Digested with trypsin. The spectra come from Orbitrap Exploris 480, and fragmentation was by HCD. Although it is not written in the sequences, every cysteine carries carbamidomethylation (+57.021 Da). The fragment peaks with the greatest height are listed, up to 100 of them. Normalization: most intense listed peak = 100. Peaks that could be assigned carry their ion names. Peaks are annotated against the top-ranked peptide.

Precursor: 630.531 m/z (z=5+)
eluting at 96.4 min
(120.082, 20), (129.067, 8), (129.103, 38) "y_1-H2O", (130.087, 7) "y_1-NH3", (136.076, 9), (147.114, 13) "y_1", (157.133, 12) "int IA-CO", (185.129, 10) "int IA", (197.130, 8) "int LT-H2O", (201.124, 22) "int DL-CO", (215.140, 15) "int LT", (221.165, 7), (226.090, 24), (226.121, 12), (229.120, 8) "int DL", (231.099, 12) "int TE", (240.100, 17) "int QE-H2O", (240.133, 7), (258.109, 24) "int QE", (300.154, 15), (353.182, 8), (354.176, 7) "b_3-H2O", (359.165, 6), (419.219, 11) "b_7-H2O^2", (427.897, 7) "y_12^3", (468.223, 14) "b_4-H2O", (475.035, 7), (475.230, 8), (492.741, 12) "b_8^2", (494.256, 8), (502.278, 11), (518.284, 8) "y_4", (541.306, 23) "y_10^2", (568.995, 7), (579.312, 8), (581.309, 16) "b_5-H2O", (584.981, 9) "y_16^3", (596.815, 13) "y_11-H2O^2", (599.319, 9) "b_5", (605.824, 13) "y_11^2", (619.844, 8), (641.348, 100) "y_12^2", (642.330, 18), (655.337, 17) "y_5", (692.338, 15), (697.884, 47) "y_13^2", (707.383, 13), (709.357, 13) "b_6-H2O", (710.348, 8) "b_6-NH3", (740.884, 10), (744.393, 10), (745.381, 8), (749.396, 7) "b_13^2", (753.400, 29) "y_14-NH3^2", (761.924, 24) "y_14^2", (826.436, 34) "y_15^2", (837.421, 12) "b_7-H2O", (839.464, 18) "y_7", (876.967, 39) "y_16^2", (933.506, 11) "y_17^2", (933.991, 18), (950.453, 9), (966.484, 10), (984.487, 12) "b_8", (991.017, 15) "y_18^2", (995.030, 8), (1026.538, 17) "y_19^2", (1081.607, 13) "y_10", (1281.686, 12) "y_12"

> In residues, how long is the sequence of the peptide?
Its length is 28 residues.

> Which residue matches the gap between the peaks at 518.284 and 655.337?
Observed difference: 137.053. Matching residue: histidine (H). Residue mass: 137.059.

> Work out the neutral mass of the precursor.
The expression (m/z − 1.00728) × 5 evaluates to 3147.619 Da.

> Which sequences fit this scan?
1) ENKNLQQEIADLTEQIAEGGKAIHELEK | 0.99

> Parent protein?
Myosin-4 (LOC110075082, A0ABM5FM99, Pogona vitticeps), residues 1502 to 1529; it is shared, with other genes numbering 1.

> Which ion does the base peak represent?
That peak, m/z 641.348, is y_12^2: the last 12 residues (AEGGKAIHELEK), charge 2+.